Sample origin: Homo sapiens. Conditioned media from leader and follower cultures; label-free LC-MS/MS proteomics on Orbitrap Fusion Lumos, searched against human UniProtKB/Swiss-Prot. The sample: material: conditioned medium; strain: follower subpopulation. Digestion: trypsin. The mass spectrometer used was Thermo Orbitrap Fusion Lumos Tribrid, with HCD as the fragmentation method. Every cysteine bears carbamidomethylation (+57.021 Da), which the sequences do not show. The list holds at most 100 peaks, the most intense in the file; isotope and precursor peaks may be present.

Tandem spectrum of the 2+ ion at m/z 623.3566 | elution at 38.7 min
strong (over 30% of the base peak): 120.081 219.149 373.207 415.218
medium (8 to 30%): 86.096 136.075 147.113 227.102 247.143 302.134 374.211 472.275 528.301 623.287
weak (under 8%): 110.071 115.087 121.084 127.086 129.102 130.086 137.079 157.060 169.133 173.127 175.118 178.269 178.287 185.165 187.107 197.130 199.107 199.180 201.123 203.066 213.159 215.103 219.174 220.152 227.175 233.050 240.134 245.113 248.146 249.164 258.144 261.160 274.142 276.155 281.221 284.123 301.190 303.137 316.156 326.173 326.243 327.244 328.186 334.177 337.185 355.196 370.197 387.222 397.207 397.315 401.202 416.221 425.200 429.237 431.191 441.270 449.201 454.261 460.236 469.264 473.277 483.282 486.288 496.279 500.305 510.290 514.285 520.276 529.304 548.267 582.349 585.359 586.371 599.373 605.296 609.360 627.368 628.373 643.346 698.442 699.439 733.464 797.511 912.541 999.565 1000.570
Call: FVSDVLLVPEK (prob. 99%)
PTMs: none; Elemental formula: C59H96N12O17; Mass error: -2.4 ppm; Bond coverage: 9 of 10; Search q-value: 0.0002; Cleavage: one end was not made by the enzyme; Order not shown by the fragments: F1-V2
Ion assignments:
86.096 imm. L/I
120.081 imm. F
121.084 imm. F isotope
129.102 y1-H2O
130.086 y1-NH3
147.113 y1
169.133 int. VP-CO
185.165 int. VL-CO
187.107 int. VS
197.130 int. VP
199.107 int. PE-CO
199.180 int. LL-CO
203.066 int. SD
213.159 int. VL
215.103 int. DV
219.149 a2
220.152 a2 isotope
227.102 int. PE
227.175 int. LL
247.143 b2
248.146 b2 isotope
258.144 y2-H2O
276.155 y2
284.123 int. VSD-H2O
302.134 int. VSD
303.137 int. VSD isotope
326.173 int. VPE
326.243 int. VLL
327.244 int. VLL isotope
328.186 int. DVL
334.177 b3
355.196 y3-H2O
373.207 y3
374.211 y3 isotope
401.202 int. VSDV
415.218 int. SDVL
416.221 int. SDVL isotope
431.191 b4-H2O
441.270 int. DVLL
449.201 b4
454.261 y4-H2O
472.275 y4
473.277 y4 isotope
520.276 a5
548.267 b5
585.359 y5
643.346 b6-H2O
698.442 y6
699.439 y6 isotope
797.511 y7
912.541 y8
999.565 y9
1000.570 y9 isotope